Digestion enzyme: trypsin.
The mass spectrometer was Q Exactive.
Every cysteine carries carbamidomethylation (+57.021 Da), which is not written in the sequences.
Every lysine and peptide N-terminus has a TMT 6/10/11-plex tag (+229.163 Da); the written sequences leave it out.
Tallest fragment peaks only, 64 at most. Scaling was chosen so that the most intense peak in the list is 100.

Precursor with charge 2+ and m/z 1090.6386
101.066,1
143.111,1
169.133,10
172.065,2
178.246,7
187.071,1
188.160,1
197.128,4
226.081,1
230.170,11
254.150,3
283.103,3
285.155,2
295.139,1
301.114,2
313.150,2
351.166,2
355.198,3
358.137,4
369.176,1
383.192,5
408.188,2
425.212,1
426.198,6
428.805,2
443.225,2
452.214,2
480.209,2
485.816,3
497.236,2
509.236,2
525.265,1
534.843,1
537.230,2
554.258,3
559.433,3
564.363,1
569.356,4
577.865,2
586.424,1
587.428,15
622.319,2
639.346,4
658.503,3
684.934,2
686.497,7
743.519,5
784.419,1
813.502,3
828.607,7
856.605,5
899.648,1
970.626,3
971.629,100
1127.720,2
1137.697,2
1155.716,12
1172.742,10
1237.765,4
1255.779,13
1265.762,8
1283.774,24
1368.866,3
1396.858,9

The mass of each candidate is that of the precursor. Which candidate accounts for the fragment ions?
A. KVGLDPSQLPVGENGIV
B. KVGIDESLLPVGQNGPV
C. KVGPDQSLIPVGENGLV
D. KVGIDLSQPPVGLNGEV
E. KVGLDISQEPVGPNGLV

A

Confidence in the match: 99%
Ion assignments: [(784.419, "y8"), (587.428, "b1"), (686.497, "b2"), (743.519, "b3"), (856.605, "b4"), (971.629, "b5"), (1155.716, "b7"), (1283.774, "b8"), (1396.858, "b9"), (1137.697, "b7-H2O"), (1265.762, "b8-H2O"), (559.433, "a1"), (658.503, "a2"), (828.607, "a4"), (1127.720, "a7"), (1255.779, "a8"), (1368.866, "a9"), (169.133, "PV-CO internal"), (187.071, "GE internal"), (197.128, "PV internal"), (254.150, "PVG internal"), (283.103, "GEN-H2O internal"), (285.155, "NGI internal"), (295.139, "PSQ-H2O internal"), (301.114, "GEN internal"), (313.150, "PSQ internal"), (358.137, "GENG internal"), (383.192, "GLDP internal"), (497.236, "PVGEN internal"), (554.258, "PVGENG internal"), (230.170, "whole tag")]